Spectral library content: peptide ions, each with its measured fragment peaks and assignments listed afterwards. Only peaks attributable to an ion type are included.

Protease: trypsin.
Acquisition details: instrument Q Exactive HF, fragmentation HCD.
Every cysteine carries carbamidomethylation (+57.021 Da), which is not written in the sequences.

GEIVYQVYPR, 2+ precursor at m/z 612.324
101.071 2.30 imm Q, 136.076 14.66 imm Y, 159.076 11.31 a2, 175.119 10.90 y1, 185.165 11.33 int(IV-CO), 187.071 37.45 b2, 213.159 8.15 int(IV), 235.145 11.33 int(VY-CO), 255.144 7.51 y2-NH3, 263.138 14.95 int(VY),
272.171 31.27 y2, 292.129 9.00 int(YQ), 300.155 61.33 b3, 371.229 3.78 a4, 391.198 3.80 int(VYQ), 399.223 11.86 b4, 413.214 1.73 y6++, 435.235 27.64 y3, 534.304 29.17 y4, 562.288 2.05 b5,
645.333 2.74 y5-NH3, 662.364 35.69 y5, 825.425 100.00 y6, 924.492 50.20 y7, 1037.581 9.86 y8
Confidence: 99%

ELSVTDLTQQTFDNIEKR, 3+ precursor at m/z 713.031
102.056 3.36 a1, 159.113 33.37 int(SV-CO), 175.119 14.54 y1, 187.108 13.60 int(SV), 201.123 6.99 int(LS), 215.139 100.00 a2, 217.082 8.75 int(TD), 225.123 18.82 b2-H2O, 229.119 3.29 int(DL), 230.113 7.07 int(TQ),
243.134 25.49 b2, 270.144 5.82 int(SVT-H2O), 288.155 6.09 int(SVT), 303.213 18.47 y2, 312.155 33.35 b3-H2O, 330.164 15.50 b3, 403.182 5.24 int(SVTD), 411.224 9.62 b4-H2O, 431.213 7.01 int(TDLT), 432.257 12.02 y3,
512.273 12.65 b5-H2O, 630.823 2.90 y10-H2O++, 631.317 8.54 y10-NH3++, 639.823 3.40 y10++, 659.381 20.45 y5, 690.351 23.24 y11++, 746.893 24.33 y12++, 774.413 10.02 y6, 795.897 3.32 y13-NH3++, 804.403 27.20 y13++,
845.922 7.40 y14-H2O++, 846.418 10.29 y14-NH3++, 854.929 82.57 y14++, 904.466 12.66 y15++, 921.480 16.11 y7, 939.468 9.25 y16-NH3++, 947.979 43.55 y16++, 1022.529 22.24 y8, 1133.563 5.75 y9-NH3, 1150.583 19.01 y9,
1278.657 9.59 y10, 1379.695 6.71 y11
Confidence: 99%